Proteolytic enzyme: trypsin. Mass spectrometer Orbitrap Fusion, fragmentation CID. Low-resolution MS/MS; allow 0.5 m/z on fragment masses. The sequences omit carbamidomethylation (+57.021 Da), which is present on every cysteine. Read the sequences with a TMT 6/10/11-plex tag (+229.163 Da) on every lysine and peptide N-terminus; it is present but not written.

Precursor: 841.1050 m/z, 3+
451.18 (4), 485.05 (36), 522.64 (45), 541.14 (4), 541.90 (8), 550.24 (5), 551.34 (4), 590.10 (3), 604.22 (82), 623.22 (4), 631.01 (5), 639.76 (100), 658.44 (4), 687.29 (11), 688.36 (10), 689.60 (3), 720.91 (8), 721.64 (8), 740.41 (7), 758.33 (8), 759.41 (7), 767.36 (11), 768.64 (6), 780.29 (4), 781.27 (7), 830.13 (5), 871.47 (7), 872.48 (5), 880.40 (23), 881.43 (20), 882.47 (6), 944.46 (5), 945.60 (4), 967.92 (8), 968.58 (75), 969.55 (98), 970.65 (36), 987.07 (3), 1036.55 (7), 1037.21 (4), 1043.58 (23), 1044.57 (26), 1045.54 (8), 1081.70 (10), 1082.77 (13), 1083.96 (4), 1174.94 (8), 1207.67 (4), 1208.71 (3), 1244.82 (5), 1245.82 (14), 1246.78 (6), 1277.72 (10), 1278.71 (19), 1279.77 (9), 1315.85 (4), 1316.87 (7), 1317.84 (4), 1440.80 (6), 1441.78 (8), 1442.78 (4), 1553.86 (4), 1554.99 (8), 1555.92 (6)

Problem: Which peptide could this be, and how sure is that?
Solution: FSSTDIYYAYLPLAHVFER
Match probability: 99%

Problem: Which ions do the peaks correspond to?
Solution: 639.76 -> b9^2 | 968.58 -> y8 | 522.64 -> b7^2 | 485.05 -> y8^2 | 880.40 -> b6 | 1043.58 -> b7 | 767.36 -> b5 | 687.29 -> y5 | 1081.70 -> y9 | 1277.72 -> b9 | 720.91 -> b10^2 | 758.33 -> y6 | 871.47 -> y7 | 1440.80 -> b10 | 550.24 -> y4 | 1244.82 -> y10 | 872.48 -> y7 M+1 | 658.44 -> y11^2 | 1553.86 -> b11 | 623.22 -> y10^2 | 1315.85 -> y11 | 451.18 -> y3

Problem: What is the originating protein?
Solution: Long chain acyl-CoA synthetase 7 (PAPYR_5786, A0ABQ8UL13), residues 290 to 308.